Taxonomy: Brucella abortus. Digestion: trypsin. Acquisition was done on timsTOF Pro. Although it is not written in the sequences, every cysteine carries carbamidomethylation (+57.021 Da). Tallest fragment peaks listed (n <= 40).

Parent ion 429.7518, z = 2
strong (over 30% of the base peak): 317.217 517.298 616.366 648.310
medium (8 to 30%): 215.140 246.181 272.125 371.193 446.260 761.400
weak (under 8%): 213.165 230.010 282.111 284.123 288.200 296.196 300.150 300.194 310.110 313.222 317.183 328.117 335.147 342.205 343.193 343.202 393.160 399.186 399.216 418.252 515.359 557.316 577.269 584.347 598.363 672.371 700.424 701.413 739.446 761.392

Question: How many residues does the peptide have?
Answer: 8 residues.

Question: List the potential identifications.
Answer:
1. ELVAEAVK (0.99)

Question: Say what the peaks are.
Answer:
| m/z | ion |
|---|---|
| 215.14 | a2+ |
| 246.18 | y2+ |
| 272.13 | internal-AEA |
| 300.19 | y3-NH3+ |
| 317.22 | y3+ |
| 342.21 | b3+ |
| 371.19 | internal-VAEA |
| 446.26 | y4+ |
| 517.30 | y5+ |
| 616.37 | y6+ |

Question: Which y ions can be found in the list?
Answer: y2, y3, y4, y5 and y6.

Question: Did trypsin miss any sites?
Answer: Zero.

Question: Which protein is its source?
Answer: Pyrroline-5-carboxylate reductase (proC, Q578R1), residues 252 to 259.

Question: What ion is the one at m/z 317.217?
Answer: The annotation at m/z 317.217 is y3+, which stands for the last 3 residues (AVK), charge 1+.